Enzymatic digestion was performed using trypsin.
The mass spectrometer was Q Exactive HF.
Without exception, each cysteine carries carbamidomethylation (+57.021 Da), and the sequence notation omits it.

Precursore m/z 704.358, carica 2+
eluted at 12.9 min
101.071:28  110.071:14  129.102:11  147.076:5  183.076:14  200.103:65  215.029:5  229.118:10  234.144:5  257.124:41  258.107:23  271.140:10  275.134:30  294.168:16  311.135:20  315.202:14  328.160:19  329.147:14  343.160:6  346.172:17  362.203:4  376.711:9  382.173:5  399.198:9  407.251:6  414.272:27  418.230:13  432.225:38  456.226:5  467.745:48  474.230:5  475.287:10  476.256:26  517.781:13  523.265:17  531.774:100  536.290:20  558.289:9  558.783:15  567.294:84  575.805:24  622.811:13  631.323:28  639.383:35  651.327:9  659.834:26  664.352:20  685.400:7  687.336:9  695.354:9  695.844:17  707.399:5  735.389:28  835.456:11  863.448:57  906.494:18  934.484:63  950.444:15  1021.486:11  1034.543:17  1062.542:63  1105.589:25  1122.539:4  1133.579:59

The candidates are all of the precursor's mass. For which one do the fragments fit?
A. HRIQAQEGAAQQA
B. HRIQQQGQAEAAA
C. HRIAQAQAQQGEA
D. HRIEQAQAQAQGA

D fits best. Count of matched b and y ions: 8 for A, 3 for B, 3 for C and 19 for D.

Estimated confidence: 0.99
Assigned peaks: 147.076 (y2); 275.134 (y3); 346.172 (y4); 474.230 (y5); 294.168 (b2); 407.251 (b3); 536.290 (b4); 664.352 (b5); 735.389 (b6); 863.448 (b7); 432.225 (b7^2); 934.484 (b8); 467.745 (b8^2); 1062.542 (b9); 531.774 (b9^2); 1133.579 (b10); 567.294 (b10^2); 631.323 (b11^2); 659.834 (b12^2); 257.124 (y3-H2O); 258.107 (y3-NH3); 328.160 (y4-H2O); 329.147 (y4-NH3); 523.265 (b9-NH3^2); 558.289 (b10-H2O^2); 558.783 (b10-NH3^2); 622.811 (b11-NH3^2); 707.399 (a6); 835.456 (a7); 906.494 (a8); 1034.543 (a9); 1105.589 (a10); 695.354 (parent-H2O^2); 695.844 (parent-NH3^2); 200.103 (QA internal); 271.140 (AQA internal); 399.198 (QAQA internal); 101.071 (imm. Q); 110.071 (imm. H)